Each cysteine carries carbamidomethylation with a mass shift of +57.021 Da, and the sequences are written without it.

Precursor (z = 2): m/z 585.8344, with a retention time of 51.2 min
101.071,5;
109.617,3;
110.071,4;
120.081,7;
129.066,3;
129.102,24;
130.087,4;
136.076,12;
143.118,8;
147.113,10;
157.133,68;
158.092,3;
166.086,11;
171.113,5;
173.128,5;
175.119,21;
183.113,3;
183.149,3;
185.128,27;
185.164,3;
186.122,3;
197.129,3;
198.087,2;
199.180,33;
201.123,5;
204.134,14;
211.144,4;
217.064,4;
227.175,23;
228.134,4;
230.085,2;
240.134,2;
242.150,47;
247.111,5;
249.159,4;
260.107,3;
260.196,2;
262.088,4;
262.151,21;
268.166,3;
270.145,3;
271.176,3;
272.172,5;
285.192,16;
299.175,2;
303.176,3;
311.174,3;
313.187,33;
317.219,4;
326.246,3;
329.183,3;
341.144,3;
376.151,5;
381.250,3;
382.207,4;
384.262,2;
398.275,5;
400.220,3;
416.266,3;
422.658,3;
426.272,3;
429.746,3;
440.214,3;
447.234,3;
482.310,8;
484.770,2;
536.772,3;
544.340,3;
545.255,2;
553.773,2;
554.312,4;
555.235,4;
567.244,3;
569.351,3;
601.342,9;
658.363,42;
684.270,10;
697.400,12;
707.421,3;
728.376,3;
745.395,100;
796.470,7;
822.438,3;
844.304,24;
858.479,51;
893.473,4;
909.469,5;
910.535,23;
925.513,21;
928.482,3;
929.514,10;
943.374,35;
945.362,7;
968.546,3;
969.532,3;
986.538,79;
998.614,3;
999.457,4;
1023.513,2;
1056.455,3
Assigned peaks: 175.119 [y1 +R] | 303.176 [y2 +Q] | 416.266 [y3 +L] | 601.342 [y5 +GQ] | 658.363 [y6 +G] | 745.395 [y7 +S] | 858.479 [y8 +L] | 429.746 [y8(2+)] | 929.514 [y9 +A] | 986.538 [y10 +G] | 185.128 [b2 +AI] | 242.150 [b3 +G] | 313.187 [b4 +A] | 426.272 [b5 +L] | 158.092 [y1-NH3] | 728.376 [y7-NH3] | 484.770 [y10-H2O(2+)] | 157.133 [a2] | 285.192 [a4] | 398.275 [a5] | 129.066 [int GA] | 143.118 [int IG-CO] | 171.113 [int IG] | 173.128 [int LS-CO] | 183.113 [int LS-H2O] | 201.123 [int LS] | 329.183 [int GALS] | 101.071 [Q immonium]
ID: AIGALSGGQLQR
ID confidence: almost certain
Modifications: none | Precursor error: +2.2 ppm | Cleavages seen: 9 of 11 | Stretches of unproven order: A1-I2, G8-Q9
Apparently also in the isolation window: M(+15.99)NSDYNLIGK, charge 2, m/z 585.78; its peaks: 147.113 [y1] | 204.134 [y2] | 262.088 [b2] | 317.219 [y3] | 822.438 [y7] | 909.469 [y8] | 1023.513 [y9]

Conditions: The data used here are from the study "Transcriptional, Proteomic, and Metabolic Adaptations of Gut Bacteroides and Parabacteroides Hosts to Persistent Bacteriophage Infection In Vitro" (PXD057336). Proteolysis: trypsin. Precursors were fragmented using HCD; instrument: Orbitrap Exploris 480.